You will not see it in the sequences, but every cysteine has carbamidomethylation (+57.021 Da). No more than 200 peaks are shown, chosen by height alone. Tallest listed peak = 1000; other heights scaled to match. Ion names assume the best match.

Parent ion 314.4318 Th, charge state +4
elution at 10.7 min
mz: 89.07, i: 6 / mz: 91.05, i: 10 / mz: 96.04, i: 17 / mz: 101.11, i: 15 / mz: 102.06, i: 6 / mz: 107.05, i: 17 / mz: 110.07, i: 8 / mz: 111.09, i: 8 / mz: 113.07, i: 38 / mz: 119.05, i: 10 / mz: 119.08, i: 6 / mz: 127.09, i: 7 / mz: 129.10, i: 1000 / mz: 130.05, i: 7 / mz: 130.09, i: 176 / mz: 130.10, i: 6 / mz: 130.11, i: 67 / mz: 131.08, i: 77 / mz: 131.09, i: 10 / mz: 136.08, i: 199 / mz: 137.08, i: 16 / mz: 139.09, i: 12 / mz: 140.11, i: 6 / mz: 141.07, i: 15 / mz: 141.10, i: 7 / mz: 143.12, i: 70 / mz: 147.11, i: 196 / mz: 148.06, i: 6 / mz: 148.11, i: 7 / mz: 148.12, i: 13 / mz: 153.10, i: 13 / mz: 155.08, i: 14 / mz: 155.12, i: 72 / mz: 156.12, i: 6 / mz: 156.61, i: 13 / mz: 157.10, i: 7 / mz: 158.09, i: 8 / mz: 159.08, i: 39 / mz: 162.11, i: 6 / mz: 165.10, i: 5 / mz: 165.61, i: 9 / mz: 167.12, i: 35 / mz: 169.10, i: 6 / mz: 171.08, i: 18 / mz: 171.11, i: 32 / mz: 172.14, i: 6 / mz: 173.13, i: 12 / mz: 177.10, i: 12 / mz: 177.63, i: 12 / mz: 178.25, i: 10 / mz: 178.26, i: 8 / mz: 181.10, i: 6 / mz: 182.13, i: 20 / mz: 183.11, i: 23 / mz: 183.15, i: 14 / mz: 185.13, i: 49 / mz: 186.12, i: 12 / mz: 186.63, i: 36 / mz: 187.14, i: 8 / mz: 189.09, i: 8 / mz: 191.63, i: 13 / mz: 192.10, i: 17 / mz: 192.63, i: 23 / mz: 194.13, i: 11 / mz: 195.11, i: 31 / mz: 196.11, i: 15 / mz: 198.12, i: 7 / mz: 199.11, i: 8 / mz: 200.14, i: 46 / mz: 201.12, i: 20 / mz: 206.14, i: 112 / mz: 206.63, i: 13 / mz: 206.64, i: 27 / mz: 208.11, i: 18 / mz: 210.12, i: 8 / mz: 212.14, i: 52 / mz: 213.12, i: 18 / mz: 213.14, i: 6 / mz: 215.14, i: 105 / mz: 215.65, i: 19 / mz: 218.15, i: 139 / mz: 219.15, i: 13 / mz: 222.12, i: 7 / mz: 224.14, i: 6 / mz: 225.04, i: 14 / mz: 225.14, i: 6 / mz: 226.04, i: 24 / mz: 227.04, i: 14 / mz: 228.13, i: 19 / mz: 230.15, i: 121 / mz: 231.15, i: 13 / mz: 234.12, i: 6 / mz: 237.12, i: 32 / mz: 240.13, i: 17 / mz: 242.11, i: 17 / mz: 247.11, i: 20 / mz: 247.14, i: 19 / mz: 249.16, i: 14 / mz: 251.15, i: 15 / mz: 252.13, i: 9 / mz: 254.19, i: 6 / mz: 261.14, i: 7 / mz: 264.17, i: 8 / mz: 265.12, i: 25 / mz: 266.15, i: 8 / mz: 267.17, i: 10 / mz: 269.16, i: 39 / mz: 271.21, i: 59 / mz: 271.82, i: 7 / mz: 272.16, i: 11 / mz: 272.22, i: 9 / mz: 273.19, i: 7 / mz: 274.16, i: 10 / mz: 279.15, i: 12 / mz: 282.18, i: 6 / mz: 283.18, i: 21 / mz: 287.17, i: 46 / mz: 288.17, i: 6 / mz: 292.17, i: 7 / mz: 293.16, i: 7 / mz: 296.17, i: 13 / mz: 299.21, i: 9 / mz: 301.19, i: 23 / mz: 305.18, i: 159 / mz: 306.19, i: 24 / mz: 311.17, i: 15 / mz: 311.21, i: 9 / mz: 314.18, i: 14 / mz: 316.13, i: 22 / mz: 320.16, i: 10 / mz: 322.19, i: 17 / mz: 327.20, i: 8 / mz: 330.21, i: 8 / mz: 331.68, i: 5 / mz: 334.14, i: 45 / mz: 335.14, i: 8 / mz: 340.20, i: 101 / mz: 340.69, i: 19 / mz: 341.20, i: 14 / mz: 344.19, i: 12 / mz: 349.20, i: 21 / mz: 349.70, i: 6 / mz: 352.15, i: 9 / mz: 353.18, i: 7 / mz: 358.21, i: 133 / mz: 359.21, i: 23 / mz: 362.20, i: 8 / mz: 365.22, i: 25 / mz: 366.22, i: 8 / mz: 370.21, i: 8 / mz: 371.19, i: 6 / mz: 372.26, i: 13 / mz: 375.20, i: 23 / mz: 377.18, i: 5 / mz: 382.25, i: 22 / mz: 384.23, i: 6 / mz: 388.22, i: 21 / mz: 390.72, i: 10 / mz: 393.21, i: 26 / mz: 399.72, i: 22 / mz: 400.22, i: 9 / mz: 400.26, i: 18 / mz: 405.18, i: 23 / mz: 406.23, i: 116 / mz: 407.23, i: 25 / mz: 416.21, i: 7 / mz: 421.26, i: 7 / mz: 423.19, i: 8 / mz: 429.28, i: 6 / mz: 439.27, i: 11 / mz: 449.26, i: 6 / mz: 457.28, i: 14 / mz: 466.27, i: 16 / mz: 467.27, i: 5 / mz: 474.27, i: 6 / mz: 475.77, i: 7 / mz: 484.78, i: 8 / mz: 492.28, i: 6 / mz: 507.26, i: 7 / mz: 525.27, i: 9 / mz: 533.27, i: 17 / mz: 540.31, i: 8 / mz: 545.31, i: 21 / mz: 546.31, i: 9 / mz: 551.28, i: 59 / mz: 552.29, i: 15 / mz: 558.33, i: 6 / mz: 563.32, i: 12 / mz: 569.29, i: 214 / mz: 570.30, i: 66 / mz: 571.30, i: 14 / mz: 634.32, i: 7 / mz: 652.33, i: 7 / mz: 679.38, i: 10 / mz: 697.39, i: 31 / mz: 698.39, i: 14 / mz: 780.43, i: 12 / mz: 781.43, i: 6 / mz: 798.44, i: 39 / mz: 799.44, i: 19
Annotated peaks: y1 = 147.11, y2 = 218.15, y3 = 305.18, y4 = 406.23, y5 = 569.29, y6 = 697.39, y6^2+ = 349.20, y7 = 798.44, y7^2+ = 399.72, y8^2+ = 449.26, y9^2+ = 484.78, b2 = 159.08, b3 = 287.17, b4 = 358.21, b5 = 457.28, b6 = 558.33, b9^2+ = 475.77, b11^3+ = 370.21, y1-18 = 129.10, y1-17 = 130.09, y2-18 = 200.14, y2-17 = 201.12, y4-18 = 388.22, y5-18 = 551.28, y6-18 = 679.38, y6-17^2+ = 340.69, y7-18 = 780.43, y7-18^2+ = 390.72, b2-18 = 141.07, b3-18 = 269.16, b4-18 = 340.20, b5-18 = 439.27, b6-18 = 540.31, a2 = 131.08, a4 = 330.21, a5 = 429.28, int(AVT) = 272.16, int(TKA-18) = 283.18, int(KAV) = 299.21, int(TKA) = 301.19, int(YTS-18) = 334.14, int(YTS) = 352.15, int(TKY-18) = 375.20, int(TKY) = 393.21, int(TKAV) = 400.26, int(YTSA) = 423.19, int(VTKY) = 492.28, imm. K = 101.11, imm. Y = 136.08, imm. Y isotope = 137.08, y1 isotope = 148.12, y2 isotope = 219.15, b3 isotope = 288.17, y3 isotope = 306.19, int(YTS-18) isotope = 335.14, b4-18 isotope = 341.20, y6^2+ isotope = 349.70, b4 isotope = 359.21, y7^2+ isotope = 400.22, y4 isotope = 407.23, y5-18 isotope = 552.29, y5 isotope = 570.30, y5 2nd isotope = 571.30, y6 isotope = 698.39, y7-18 isotope = 781.43, y7 isotope = 799.44
Rank 1: GTKAVTKYTSAK
Conf.: 99%
Other contenders: none found
Modified residues: none; Chemical formula: C55H95N15O18; Calculated monoisotopic mass: 1253.6980 Da; Bond coverage: 10 of 11

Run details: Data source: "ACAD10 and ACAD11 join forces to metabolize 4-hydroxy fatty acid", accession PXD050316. Taxonomy: Homo sapiens. Enzyme used for proteolysis: Glu-C. The instrument was Orbitrap Fusion Lumos, and the fragmentation method was HCD.